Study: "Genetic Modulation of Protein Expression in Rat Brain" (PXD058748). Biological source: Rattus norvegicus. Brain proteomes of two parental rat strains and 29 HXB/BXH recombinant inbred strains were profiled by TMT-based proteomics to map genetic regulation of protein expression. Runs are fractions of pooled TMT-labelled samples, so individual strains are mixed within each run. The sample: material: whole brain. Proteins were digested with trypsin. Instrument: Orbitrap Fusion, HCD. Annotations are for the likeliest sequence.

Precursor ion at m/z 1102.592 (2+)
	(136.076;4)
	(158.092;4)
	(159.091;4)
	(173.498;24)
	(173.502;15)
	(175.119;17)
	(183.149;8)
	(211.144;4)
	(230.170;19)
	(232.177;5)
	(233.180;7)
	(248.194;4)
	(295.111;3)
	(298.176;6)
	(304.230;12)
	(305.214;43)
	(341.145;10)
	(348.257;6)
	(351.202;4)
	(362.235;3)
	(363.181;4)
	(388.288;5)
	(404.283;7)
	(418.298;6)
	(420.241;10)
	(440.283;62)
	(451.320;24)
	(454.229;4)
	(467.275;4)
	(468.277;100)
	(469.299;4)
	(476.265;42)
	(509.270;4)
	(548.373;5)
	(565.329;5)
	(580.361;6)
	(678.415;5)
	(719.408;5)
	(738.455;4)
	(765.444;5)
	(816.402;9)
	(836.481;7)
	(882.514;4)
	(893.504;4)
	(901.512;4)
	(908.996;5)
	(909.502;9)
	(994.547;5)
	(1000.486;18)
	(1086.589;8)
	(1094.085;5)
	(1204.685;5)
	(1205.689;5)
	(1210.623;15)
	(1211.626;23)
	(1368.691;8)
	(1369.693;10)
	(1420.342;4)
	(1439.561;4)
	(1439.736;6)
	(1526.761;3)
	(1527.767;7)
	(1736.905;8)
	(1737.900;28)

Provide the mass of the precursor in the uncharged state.
Taking the proton mass 1.00728 off the m/z and then multiplying by 2 gives 2203.169 Da.

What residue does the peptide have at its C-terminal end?
Arginine, i.e. R.

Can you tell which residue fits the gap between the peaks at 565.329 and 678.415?
It works out to 113.086, which fits leucine or isoleucine (L/I) (residue mass 113.084).

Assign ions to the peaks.
Imm-Y at 136.08, y1-NH3 at 158.09, y1 at 175.12, PL-CO internal at 183.15, PL internal at 211.14, PLS internal at 298.18, intact tag at 305.21, PQD internal at 341.15, y3 at 363.18, a1 at 440.28, PQDL internal at 454.23, b1 at 468.28, y4 at 476.27, b2 at 565.33, b3 at 678.42, b4 at 765.44, y7 at 816.40, b5 at 836.48, b6 at 893.50, b7 at 994.55, y9 at 1000.49, b9 at 1204.69, b9 isotope at 1205.69, y11 at 1210.62, y11 isotope at 1211.63, y13 at 1368.69, y13 isotope at 1369.69, y14 at 1439.74, y15 at 1526.76, y17 at 1736.91

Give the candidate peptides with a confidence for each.
[+304.2071]-YPLSAGTPLPSPQDLMGR - 0.99

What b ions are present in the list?
b1, b2, b3, b4, b5, b6, b7 and b9.